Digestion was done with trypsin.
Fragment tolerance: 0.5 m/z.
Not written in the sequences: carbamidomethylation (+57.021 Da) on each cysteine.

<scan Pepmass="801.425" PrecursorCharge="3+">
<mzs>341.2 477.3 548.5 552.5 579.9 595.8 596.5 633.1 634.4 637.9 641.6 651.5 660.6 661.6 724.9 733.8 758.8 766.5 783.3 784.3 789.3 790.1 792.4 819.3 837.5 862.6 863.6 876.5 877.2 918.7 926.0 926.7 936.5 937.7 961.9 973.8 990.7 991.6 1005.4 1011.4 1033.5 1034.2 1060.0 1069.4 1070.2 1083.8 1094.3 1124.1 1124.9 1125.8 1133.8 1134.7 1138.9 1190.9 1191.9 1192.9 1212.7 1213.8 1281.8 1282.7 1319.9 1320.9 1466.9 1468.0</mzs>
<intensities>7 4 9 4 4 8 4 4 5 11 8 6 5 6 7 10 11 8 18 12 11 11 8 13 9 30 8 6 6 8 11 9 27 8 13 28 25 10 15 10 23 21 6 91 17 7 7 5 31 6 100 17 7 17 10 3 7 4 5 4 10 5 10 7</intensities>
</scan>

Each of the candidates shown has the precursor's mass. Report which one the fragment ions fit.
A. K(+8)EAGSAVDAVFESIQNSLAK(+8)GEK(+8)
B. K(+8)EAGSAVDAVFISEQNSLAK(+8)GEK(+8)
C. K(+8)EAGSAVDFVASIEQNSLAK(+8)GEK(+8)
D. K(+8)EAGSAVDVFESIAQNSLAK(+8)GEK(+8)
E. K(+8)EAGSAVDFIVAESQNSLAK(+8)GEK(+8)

A: K(+8)EAGSAVDAVFESIQNSLAK(+8)GEK(+8).

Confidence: 99%
Explained peaks: {"341.2": "y3", "477.3": "y4", "548.5": "y5", "595.8": "y11++", "634.4": "b7-NH3", "641.6": "b13-H2O++ or y18+++", "660.6": "y12++", "661.6": "y6", "733.8": "y13++", "766.5": "b8", "819.3": "y15++ or b16-H2O++", "837.5": "b9", "862.6": "y8", "863.6": "y8 13C", "876.5": "y16++", "918.7": "b10-H2O", "926.0": "y17++", "936.5": "b10", "937.7": "b10 13C", "961.9": "y18++", "990.7": "y9", "991.6": "y9 13C", "1005.4": "y19++", "1033.5": "y20++", "1069.4": "y21++", "1083.8": "b11", "1124.9": "b22++", "1133.8": "y22++", "1190.9": "y11", "1191.9": "y11 13C", "1212.7": "b12", "1213.8": "b12 13C", "1319.9": "y12", "1320.9": "y12 13C", "1466.9": "y13", "1468.0": "y13 13C"}